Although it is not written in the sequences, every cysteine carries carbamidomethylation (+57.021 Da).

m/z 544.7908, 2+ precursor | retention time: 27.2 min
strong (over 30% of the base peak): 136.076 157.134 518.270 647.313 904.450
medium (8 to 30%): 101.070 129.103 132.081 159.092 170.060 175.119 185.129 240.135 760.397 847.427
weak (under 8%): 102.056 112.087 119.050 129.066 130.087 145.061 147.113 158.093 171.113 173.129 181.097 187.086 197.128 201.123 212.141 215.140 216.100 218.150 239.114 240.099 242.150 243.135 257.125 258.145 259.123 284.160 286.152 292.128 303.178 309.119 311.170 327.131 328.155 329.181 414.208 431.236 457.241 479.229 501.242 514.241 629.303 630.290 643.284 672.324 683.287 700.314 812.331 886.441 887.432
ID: ALGSLESQQR
How sure: 99%
Other contenders: -
Calculated monoisotopic mass: 1087.5622 Da
Precursor mass error: +4.5 ppm
Bond coverage: 8 of 9
From protein: TldD/PmbA family protein (FUT82_12645, A0A0B7GX77)
Protein positions: 328-337
Observed mass: 1087.567 Da
Stretches of unproven order: A1-L2
Identified fragments:
m/z 904.450: y8
m/z 157.134: a2
m/z 647.313: y5
m/z 518.270: y4
m/z 185.129: b2
m/z 760.397: y6
m/z 847.427: y7
m/z 175.119: y1
m/z 240.135: int(LGS-18)
m/z 101.070: Imm-Q
m/z 173.129: int(SL-28)
m/z 886.441: y8-18
m/z 102.056: Imm-E
m/z 286.152: y2-17
m/z 887.432: y8-17
m/z 329.181: b4
m/z 258.145: int(LGS)
m/z 242.150: b3
m/z 303.178: y2
m/z 431.236: y3
m/z 629.303: y5-18
m/z 311.170: b4-18
m/z 216.100: int(SQ)
m/z 630.290: y5-17
m/z 158.093: y1-17
m/z 501.242: y4-17
m/z 243.135: int(LE)
m/z 201.123: int(SL)
m/z 414.208: y3-17
m/z 112.087: Imm-R-17
m/z 215.140: int(LE-28)
m/z 145.061: int(GS)
m/z 171.113: int(LG)
m/z 257.125: int(QQ)

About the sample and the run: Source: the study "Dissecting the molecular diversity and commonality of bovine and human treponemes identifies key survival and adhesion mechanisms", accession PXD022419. Sample conditions: material: cell pellet. Digestion of the proteins employed trypsin. The mass spectrometer used for acquisition was Q Exactive.